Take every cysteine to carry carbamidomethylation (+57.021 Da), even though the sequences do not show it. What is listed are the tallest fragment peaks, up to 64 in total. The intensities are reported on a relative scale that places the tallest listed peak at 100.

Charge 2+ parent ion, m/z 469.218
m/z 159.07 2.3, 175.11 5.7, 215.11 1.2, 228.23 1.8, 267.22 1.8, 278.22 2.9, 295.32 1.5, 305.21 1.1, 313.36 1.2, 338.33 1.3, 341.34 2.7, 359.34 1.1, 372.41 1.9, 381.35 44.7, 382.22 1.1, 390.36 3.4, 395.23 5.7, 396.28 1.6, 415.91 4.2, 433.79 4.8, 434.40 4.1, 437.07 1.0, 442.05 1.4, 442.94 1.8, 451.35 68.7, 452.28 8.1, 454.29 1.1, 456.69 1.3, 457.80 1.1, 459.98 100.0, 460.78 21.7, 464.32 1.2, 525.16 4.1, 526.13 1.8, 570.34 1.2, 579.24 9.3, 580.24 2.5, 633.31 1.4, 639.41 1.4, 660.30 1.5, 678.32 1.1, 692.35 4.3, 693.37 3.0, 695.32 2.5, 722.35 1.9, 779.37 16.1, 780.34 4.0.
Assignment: ASSIDGEMK, probability 0.99
Theoretical neutral mass: 936.4222 Da; Bond coverage: 5 of 8; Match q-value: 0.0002; Residues the ladder does not order: D5-E7, M8-K9
Assignments:
- 278.22: y2
- 579.24: y5
- 692.35: y6
- 779.37: y7
- 433.79: y8^2
- 159.07: b2
- 381.35: y7-H2O^2
- 341.34: b4-H2O
- 459.98: p-H2O^2
- 580.24: y5 iso1
- 780.34: y7 iso1

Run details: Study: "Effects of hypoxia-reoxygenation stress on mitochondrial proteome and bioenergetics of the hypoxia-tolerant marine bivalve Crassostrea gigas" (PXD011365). Source species: Magallana gigas. Enzyme used for proteolysis: trypsin. The fragment scans are low resolution (about ±0.5 m/z).